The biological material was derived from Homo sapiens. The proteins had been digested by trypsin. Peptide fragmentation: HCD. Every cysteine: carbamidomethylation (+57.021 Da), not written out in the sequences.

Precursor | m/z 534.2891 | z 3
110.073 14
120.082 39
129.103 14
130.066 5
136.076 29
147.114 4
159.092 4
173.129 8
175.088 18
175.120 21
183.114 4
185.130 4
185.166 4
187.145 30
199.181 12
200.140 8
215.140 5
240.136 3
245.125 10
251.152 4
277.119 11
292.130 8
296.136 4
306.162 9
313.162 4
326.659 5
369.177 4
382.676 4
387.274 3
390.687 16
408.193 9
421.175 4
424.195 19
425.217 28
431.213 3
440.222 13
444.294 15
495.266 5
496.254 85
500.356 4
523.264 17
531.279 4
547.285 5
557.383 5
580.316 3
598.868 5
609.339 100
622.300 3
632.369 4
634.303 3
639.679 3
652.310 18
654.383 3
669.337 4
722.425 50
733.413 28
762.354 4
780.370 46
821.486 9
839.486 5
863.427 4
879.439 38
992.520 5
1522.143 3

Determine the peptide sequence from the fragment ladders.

Neutral precursor mass: 1599.845 Da, from m/z 534.2891 at charge 3+.

y ladder, read from the C-terminal end, beginning with water plus a proton (19.018):
y1 175.120: +156.102 = R
y3 425.217: +250.097 = a gap, perhaps S + Y
y4 496.254: +71.037 = A
y5 609.339: +113.085 = L/I
y6 722.425: +113.086 = L/I
y7 821.486: +99.061 = V
Remainder from the last y ion to MH+: 779.37 = an unassigned stretch

b series | from N-terminus | start H+ (1.007):
b 296.136: +295.129 = an unassigned stretch
b 424.195: +128.059 = Q
b 523.264: +99.069 = V
b 652.310: +129.046 = E
b 780.370: +128.060 = Q
b 879.439: +99.069 = V
b 992.520: +113.081 = L/I

Putting the steps together: [295.129 Da]QVEQVLLA[250.097 Da]R. This is not a full sequence. L is written for L/I.

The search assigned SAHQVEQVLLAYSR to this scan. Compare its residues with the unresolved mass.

295.129 Da is SAH, whose residues add up to 295.128.
250.097 Da is YS, whose residues add up to 250.095.
Total: 1599.837 Da calculated, 1599.845 Da from the precursor.

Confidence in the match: 0.99
Labelled peaks:
  110.073 Imm-H
  136.076 Imm-Y
  175.120 y1
  185.130 LA internal
  245.125 y2-NH3
  296.136 b3
  326.659 b6++
  390.687 b7++
  408.193 y3-NH3
  424.195 b4
  425.217 y3
  431.213 b8-H2O++
  440.222 b8++
  495.266 a5
  496.254 y4
  523.264 b5
  580.316 b11-NH3++
  609.339 y5
  634.303 b6-H2O
  652.310 b6
  722.425 y6
  762.354 b7-H2O
  780.370 b7
  821.486 y7
  879.439 b8
  992.520 b9